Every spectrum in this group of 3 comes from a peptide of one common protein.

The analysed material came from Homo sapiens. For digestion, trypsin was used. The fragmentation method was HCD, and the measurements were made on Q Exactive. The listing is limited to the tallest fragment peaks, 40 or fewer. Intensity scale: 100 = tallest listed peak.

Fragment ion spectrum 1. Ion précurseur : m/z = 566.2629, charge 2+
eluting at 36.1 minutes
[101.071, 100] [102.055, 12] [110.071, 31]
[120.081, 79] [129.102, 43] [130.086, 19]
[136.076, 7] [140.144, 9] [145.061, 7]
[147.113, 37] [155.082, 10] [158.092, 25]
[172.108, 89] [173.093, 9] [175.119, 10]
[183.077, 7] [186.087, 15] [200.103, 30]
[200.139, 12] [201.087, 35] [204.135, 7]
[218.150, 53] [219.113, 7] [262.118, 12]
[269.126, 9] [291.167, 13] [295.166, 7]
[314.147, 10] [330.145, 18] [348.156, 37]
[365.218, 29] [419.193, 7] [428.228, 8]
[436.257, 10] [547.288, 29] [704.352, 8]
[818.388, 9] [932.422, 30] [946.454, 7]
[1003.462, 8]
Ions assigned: a(1) = 101.071 | imm(E) = 102.055 | imm(H) = 110.071 | imm(F) = 120.081 | y(1)-H2O = 129.102 | y(1)-NH3 = 130.086 | internal-SG = 145.061 | y(1) = 147.113 | internal-AN-CO = 158.092 | a(2) = 172.108 | internal-AN = 186.087 | b(2) = 200.103 | y(2) = 204.135 | internal-NF = 262.118 | y(3) = 291.167 | b(3) = 314.147 | y(4) = 428.228 | y(7) = 818.388 | y(8) = 932.422 | y(9) = 1003.462
Candidate: (+57.02)-AANFENHSGK, 85%; something unlisted, 15%

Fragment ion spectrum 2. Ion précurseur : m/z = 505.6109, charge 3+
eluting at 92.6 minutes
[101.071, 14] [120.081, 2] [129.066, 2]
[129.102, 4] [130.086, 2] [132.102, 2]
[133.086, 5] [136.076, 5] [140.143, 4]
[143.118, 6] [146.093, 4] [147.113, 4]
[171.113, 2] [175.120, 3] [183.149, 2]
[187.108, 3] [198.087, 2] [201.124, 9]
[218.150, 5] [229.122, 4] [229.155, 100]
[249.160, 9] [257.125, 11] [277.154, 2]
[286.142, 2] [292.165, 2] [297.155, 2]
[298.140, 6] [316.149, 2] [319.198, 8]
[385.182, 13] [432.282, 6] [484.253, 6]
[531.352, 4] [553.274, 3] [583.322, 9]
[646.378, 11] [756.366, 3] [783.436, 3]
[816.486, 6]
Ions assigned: a(1) = 101.071 | b(1) = 129.066 | y(1)-H2O = 129.102 | y(1)-NH3 = 130.086 | y(1) = 147.113 | y(2)-NH3 = 201.124 | y(2) = 218.150 | b(2) = 257.125 | internal-GLD = 286.142 | y(3) = 319.198 | b(3) = 385.182 | y(4) = 432.282 | b(4) = 484.253 | y(5) = 531.352 | b(5)-H2O = 553.274 | y(6) = 646.378 | b(7) = 756.366 | y(8) = 816.486
Candidate: (+57.02)-AQQVSQGLDVLTAK, 90%

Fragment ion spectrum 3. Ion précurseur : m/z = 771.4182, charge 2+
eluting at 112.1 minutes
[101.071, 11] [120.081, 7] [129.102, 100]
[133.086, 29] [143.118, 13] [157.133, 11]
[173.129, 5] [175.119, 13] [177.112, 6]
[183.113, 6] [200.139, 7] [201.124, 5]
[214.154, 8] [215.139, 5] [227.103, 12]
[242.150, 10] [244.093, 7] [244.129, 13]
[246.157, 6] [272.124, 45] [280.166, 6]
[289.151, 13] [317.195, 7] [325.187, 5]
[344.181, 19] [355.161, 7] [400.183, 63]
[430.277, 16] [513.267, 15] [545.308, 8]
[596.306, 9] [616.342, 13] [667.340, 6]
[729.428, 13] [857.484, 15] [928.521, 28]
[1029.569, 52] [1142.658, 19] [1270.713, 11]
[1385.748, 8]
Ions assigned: imm(Q) = 101.071 | a(1) = 129.102 | y(1) = 175.119 | internal-QL-CO = 214.154 | internal-LT = 215.139 | internal-QL = 242.150 | internal-DQ = 244.093 | a(2) = 244.129 | y(2) = 246.157 | b(2) = 272.124 | y(3) = 317.195 | b(3) = 400.183 | y(4) = 430.277 | b(4) = 513.267 | y(5) = 545.308 | b(5)-H2O = 596.306 | y(6) = 616.342 | b(6)-H2O = 667.340 | y(7) = 729.428 | y(8) = 857.484 | y(9) = 928.521 | y(10) = 1029.569 | y(11) = 1142.658 | y(12) = 1270.713 | y(13) = 1385.748
Candidate: (+57.02)-VDQLTAQLADLAAR, 90%

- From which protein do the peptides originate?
  Vinculin (VCL, P18206).

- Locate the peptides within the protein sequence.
  AQQVSQGLDVLTAK (353-366), VDQLTAQLADLAAR (548-561), AANFENHSGK (630-639).

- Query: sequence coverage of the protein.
  A total of 38 of 1134 residues (3%).